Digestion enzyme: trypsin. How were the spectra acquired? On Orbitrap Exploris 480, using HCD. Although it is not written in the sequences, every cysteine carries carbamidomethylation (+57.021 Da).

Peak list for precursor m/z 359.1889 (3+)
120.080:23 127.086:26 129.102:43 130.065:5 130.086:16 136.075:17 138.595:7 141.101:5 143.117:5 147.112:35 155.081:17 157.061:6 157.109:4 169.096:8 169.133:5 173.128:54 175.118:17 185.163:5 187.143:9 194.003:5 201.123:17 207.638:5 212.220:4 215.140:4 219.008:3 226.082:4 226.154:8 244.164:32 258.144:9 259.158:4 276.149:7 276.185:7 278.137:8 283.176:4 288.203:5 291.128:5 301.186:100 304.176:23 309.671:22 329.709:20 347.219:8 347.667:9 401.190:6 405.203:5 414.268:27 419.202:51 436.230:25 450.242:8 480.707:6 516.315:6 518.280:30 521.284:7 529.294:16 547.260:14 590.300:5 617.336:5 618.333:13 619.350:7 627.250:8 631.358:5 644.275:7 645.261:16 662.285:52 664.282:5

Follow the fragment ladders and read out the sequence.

The precursor sits at m/z 359.1889 with charge 3+, so the neutral mass is 1074.545 Da.

y series, read from the C-terminus, beginning at water plus a proton (19.018):
y1 147.112: +128.094 = K
y2 244.164: +97.052 = P
y3 301.186: +57.022 = G
y4 414.268: +113.082 = L/I
y5 529.294: +115.026 = D
What is left from the last y ion to MH+: 546.26 = a stretch of undetermined residues

b series, read from the N-terminus, beginning at a proton (1.007):
b2 304.176: +303.169 = a gap consistent with F + R
b3 419.202: +115.026 = D
b4 547.260: +128.058 = Q
b5 662.285: +115.025 = D

So far the sequence reads [303.169 Da]DQDLGPK, with masses in place of the unread parts. L stands for leucine or isoleucine, which have the same mass.

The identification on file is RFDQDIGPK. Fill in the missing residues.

RF weighs 303.170, for the gap of 303.169.
Calculated mass 1074.546 Da; observed 1074.545 Da.

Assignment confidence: 99%
Peak identities:
120.08	imm. F
127.09	int. GP-CO
129.10	y1-H2O
130.09	y1-NH3
147.11	y1
155.08	int. GP
207.64	y4^2+
226.15	y2-H2O
244.16	y2
283.18	y3-H2O
301.19	y3
304.18	b2
401.19	b3-H2O
414.27	y4
419.20	b3
529.29	y5
547.26	b4
644.28	b5-H2O
645.26	b5-NH3
662.29	b5